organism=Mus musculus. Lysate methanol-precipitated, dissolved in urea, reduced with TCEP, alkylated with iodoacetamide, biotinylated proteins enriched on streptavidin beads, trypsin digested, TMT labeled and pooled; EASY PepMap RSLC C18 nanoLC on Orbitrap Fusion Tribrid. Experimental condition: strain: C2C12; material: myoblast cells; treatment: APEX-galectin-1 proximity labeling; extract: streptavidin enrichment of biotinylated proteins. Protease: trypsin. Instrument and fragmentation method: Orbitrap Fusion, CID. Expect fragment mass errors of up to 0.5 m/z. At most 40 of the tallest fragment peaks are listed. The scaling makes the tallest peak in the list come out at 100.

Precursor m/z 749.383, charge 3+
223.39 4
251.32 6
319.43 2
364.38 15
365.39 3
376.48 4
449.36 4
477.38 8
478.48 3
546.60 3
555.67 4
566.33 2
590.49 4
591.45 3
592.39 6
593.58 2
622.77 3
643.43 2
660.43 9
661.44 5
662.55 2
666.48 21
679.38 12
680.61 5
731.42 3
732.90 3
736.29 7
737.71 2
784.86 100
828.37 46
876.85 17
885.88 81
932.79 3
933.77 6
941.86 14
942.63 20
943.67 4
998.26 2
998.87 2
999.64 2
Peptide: SYLIDSPPTYNVHYGYK(+229.16) [0.99]
Mods: a TMT 6/10/11-plex tag on K17; Calculated monoisotopic mass: 2245.1258 Da; Share of listed intensity explained: 78%; Bonds covered: 7 of 16; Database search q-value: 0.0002; Protein match: Prostaglandin G/H synthase 2 (Ptgs2, Q05769); Residues: 107-123; Observed mass: 2245.127 Da; Residues whose order the peaks leave open: S1-Y2, P7-Y10, N11-Y16
Identified fragments:
y11++ 784.86
y13++ 885.88
y12++ 828.37
y15+++ 666.48
y13-H2O++ 876.85
b3+ 364.38
y14++ 941.86
b6+ 679.38
b4+ 477.38
b5+ 592.39
b2+ 251.32
y1+ 376.48
y7++ 555.67
b3+ M+1 365.39
b4+ M+1 478.48
b5+ M+1 593.58
y15++ 998.87